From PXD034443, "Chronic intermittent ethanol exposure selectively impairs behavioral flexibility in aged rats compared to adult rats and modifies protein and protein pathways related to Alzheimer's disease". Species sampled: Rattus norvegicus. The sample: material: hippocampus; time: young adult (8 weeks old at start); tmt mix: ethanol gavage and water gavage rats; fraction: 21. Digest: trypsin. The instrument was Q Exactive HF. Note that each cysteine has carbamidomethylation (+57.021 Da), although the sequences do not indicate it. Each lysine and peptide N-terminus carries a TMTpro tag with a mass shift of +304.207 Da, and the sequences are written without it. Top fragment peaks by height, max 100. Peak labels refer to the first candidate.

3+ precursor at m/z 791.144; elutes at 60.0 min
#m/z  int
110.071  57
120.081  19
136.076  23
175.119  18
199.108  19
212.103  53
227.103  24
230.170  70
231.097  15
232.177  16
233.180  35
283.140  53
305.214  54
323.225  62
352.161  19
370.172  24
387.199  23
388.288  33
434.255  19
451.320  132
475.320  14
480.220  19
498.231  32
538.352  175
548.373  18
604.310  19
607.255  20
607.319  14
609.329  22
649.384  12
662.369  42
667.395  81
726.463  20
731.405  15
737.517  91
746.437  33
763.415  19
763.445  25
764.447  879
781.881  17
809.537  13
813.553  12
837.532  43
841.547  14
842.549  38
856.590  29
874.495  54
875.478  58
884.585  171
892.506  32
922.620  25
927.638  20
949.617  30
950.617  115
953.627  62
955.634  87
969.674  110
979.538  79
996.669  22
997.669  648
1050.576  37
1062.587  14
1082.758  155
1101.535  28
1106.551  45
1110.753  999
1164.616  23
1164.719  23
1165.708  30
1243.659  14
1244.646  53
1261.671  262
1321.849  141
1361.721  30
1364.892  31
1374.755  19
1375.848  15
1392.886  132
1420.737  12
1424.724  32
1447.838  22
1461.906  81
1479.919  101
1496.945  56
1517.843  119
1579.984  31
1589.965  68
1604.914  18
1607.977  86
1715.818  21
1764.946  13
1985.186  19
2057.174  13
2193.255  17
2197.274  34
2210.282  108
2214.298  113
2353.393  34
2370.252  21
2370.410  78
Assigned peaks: y1 451.32, y2 538.35, y3 667.40, y4 764.45, y5 892.51, y6 979.54, y7 1050.58, y8 1164.62, y9 1261.67, y10 1374.76, b1 737.52, b2 884.59, b3 997.67, b4 1110.75, b6 1321.85, b7 1392.89, b8 1479.92, b9 1607.98, y3-H2O 649.38, y4-H2O 746.44, y5-H2O 874.50, y5-NH3 875.48, y9-H2O 1243.66, y9-NH3 1244.65, b7-NH3 1375.85, b8-H2O 1461.91, b9-H2O 1589.97, a2 856.59, a3 969.67, a4 1082.76, a7 1364.89, a9 1579.98, internal PE-CO 199.11, internal PN 212.10, internal PE 227.10, internal PNA 283.14, internal PNAS 370.17, internal PNASQ 498.23, imm(F) 120.08, cleaved tag 305.21
Best match: KFLIPNASQPESK (prob. 99%)
Modifications: only the fixed ones
Monoisotopic mass: 2370.4093 Da
Share of listed intensity explained: 72%
Bond coverage: 12 of 12
Source protein: 14-3-3 protein zeta/delta (Ywhaz, P63102)
Protein positions: 103-115
Measured neutral mass: 2370.410 Da
Residues the ladder does not order: none